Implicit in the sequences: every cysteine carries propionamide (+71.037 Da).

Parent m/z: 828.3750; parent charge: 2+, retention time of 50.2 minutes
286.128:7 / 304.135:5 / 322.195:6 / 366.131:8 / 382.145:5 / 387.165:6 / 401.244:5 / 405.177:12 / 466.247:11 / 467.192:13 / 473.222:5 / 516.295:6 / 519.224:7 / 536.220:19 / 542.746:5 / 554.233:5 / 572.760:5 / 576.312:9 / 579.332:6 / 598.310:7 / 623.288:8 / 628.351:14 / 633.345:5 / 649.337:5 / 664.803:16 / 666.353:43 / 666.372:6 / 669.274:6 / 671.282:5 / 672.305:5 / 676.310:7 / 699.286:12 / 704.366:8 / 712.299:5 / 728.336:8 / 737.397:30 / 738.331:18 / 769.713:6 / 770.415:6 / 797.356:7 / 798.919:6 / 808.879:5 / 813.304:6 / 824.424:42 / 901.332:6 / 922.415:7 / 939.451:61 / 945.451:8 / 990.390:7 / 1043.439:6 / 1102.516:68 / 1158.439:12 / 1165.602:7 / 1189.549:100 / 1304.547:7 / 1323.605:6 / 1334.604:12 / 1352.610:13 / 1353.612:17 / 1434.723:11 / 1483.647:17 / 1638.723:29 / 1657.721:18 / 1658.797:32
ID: ATMYSYDSASIQYR (confidence 0.99)
Modified residues: none
Chemical formula: C72H106N18O25S
Mass error: +3.5 ppm
Intensity explained: 59%
Marked peaks:
1189.549,y_10
1102.516,y_9
939.451,y_8
666.353,y_5
824.424,y_7
737.397,y_6
536.220,b_5-H2O
1353.612,y_11 13C
1483.647,y_12
467.192,b_4
1352.610,y_11
699.286,b_6-H2O
1334.604,y_11-H2O
466.247,y_3
366.131,int. SYD
922.415,y_8-NH3
990.390,b_9
579.332,y_4
901.332,b_8-H2O
304.135,b_3
542.746,y_9-H2O++
382.145,int. MYS
554.233,b_5
649.337,y_5-NH3

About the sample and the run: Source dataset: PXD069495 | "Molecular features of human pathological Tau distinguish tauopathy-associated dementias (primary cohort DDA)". Species of origin: Homo sapiens. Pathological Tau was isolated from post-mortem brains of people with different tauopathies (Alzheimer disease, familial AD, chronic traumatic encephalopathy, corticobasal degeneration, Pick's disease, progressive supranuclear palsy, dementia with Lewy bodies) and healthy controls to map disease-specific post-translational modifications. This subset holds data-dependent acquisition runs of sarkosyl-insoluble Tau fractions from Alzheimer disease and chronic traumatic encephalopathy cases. The sample: material: cerebral cortex; clinical group: Alzheimer disease; extract: sarkosyl-insoluble fraction. Protein digestion was performed with trypsin. What were the spectra measured on? timsTOF Pro.